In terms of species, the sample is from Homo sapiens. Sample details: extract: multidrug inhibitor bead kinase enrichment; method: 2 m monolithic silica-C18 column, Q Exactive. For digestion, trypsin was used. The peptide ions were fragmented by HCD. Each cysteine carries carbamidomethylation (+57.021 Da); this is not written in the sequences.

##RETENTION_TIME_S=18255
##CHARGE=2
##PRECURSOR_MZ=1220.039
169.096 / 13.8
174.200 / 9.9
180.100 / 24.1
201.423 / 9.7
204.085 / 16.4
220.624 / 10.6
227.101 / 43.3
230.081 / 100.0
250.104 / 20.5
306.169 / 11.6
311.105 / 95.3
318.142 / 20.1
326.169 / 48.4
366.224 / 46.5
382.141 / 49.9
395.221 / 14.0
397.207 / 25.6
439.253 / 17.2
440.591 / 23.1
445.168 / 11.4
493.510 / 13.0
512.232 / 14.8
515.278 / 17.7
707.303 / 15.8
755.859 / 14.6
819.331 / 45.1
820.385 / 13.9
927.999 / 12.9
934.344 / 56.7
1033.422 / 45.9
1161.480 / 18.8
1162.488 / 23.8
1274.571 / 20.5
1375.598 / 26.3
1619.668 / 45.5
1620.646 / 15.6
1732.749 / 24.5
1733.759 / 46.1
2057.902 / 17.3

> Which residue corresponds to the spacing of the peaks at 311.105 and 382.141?
The separation is 71.036, consistent with alanine (A) at residue mass 71.037.

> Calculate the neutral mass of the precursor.
A neutral mass of 2438.063 Da follows from (m/z − 1.00728) × 2.

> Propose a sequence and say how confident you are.
YM[Oxidation]APEVLDETIQVDCFDSYK 99%

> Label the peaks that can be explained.
y3	397.207
y4	512.232
y6	819.331
y7	934.344
y8	1033.422
y9	1161.480
y10	1274.571
y11	1375.598
y13	1619.668
y14	1732.749
y17	2057.902
b2	311.105
b3	382.141
b6	707.303
b7	820.385
b3-CH4SO	318.142
int. AP	169.096
int. PE	227.101
int. PEV	326.169
int. PEVL	439.253
y9 13C	1162.488
y14 13C	1733.759

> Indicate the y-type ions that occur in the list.
y3, y4, y6, y7, y8, y9, y10, y11, y13, y14 and y17.

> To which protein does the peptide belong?
Activin receptor type-1 (ACVR1, Q04771), residues 381 to 400.

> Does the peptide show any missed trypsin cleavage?
No.

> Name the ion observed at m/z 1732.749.
That's y14 at m/z 1732.749, in other words the last 14 residues (LDETIQVDCFDSYK), charge 1+.